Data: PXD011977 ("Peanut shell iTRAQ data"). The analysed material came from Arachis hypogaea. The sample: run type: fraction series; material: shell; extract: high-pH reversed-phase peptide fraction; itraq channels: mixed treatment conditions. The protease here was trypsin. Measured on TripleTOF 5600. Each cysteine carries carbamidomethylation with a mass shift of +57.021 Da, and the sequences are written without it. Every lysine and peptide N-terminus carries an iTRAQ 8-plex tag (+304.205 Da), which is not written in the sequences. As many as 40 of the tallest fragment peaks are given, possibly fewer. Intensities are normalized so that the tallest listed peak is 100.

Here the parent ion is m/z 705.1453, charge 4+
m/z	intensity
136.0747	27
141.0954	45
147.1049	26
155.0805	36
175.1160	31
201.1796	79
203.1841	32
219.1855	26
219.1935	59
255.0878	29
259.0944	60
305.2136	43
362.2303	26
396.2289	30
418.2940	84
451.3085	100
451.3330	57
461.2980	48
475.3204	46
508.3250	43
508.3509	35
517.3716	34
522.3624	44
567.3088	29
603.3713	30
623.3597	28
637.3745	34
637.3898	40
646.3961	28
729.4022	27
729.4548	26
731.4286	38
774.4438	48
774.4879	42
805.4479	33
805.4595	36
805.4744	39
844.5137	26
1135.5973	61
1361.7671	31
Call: IVEQMTEIIPGLQGSLPANAK, fairly confident
Modified residues: only the fixed ones
Chemical formula: C111[13C]14H213N31[15N]2O37S
Precursor mass error: -14.5 ppm
Share of listed intensity explained: 20%
Bonds covered: 6 of 20
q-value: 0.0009
Observed mass: 2816.552 Da
Assigned peaks:
305.21  whole tag
418.29  b1
517.37  b2
522.36  y2
646.40  b3
1135.60  b7
1361.77  b9